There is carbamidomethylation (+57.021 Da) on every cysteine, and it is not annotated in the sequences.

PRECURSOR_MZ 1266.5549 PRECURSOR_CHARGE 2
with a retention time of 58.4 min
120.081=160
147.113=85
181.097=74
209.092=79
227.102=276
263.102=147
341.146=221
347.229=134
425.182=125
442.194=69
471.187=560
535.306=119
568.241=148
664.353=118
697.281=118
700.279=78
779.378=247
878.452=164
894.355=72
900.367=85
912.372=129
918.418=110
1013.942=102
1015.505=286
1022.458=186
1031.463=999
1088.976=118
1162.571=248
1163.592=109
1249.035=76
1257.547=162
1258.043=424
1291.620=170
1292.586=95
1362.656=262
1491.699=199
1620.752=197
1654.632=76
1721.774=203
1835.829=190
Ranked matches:
  (pyro)-QPFDPENTEEAEFHVDESTTVK (confidence 0.99)
Formula: C110H158N26O43
Calculated mass: 2531.0976 Da
Error: -0.9 ppm
Share of listed intensity explained: 91%
Cleavages seen: 18 of 21
Taxon: Mus musculus
Measured neutral mass: 2531.095 Da
Fragment annotation:
120.081=160 <imm F>
147.113=85 <y1>
181.097=74 <a2>
209.092=79 <b2>
227.102=276 <int(PE)>
263.102=147 <int(FD)>
341.146=221 <int(PEN)>
347.229=134 <y3>
425.182=125 <none>
442.194=69 <int(PENT)>
471.187=560 <b4>
535.306=119 <y5>
568.241=148 <b5>
664.353=118 <y6>
697.281=118 <b6>
700.279=78 <int(PENTEE)>
779.378=247 <y7>
878.452=164 <y8>
894.355=72 <b8-H2O>
900.367=85 <none>
912.372=129 <b8>
918.418=110 <y16^2>
1013.942=102 <none>
1015.505=286 <y9>
1022.458=186 <y18-H2O^2>
1031.463=999 <y18^2>
1088.976=118 <y19^2>
1162.571=248 <y10>
1163.592=109 <none>
1249.035=76 <none>
1257.547=162 <parent-H2O^2>
1258.043=424 <parent-NH3^2>
1291.620=170 <y11>
1292.586=95 <none>
1362.656=262 <y12>
1491.699=199 <y13>
1620.752=197 <y14>
1654.632=76 <none>
1721.774=203 <y15>
1835.829=190 <y16>

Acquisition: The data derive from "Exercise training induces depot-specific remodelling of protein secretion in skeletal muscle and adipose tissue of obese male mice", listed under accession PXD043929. This sample is of Mus musculus origin. Whole EDL and soleus muscles or 20-30 mg adipose explants incubated 4 h in carbogenated serum-free EX-CELL 325 PF CHO medium; medium centrifuged 300 x g and supernatant analysed by LC-MS/MS on LTQ Orbitrap Elite or Q Exactive HF. Experimental condition: material: visceral (epididymal) adipose tissue explant secretome; treatment: exercise training; health: obese; medium: EX-CELL 325 PF CHO serum-free medium. Proteolytic enzyme: trypsin.